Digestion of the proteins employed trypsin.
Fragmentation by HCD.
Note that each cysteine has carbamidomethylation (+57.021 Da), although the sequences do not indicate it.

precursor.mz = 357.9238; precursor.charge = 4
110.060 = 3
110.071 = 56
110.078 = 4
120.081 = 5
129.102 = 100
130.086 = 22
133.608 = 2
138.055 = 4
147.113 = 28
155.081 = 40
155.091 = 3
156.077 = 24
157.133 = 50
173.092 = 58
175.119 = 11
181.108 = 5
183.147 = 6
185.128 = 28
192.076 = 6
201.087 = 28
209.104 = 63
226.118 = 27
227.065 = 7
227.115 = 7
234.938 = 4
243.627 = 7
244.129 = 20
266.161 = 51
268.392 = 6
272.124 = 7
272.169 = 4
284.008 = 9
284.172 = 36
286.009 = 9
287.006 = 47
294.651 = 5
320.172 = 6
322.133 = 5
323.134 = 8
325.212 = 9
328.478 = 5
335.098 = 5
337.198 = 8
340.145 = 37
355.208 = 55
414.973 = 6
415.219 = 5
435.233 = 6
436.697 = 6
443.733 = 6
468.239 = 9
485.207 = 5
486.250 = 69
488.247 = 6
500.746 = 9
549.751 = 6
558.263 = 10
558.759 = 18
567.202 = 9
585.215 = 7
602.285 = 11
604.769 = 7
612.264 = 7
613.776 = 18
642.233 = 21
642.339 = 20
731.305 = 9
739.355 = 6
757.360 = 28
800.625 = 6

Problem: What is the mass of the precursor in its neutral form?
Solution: By the relation M = (m/z − 1.00728) × 4, M is 1427.666 Da.

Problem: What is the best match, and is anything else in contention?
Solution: LAEDDKDGVMAHK, 0.99

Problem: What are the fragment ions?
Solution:
  110.071 H immonium
  129.102 y1-H2O
  130.086 y1-NH3
  147.113 y1
  157.133 a2
  185.128 b2
  243.627 y4++
  266.161 y2-H2O
  272.124 int(DGV)
  284.172 y2
  337.198 y3-H2O
  340.145 int(MAH)
  355.208 y3
  468.239 y4-H2O
  486.250 y4
  500.746 y9++
  549.751 y10-NH3++
  558.263 y10++
  613.776 y11-H2O++
  642.339 y6
  739.355 y7-H2O
  757.360 y7

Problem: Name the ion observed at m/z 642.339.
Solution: Ion y6 is the peak at m/z 642.339: the last 6 residues (GVMAHK), charge 1+.

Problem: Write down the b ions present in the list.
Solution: b2.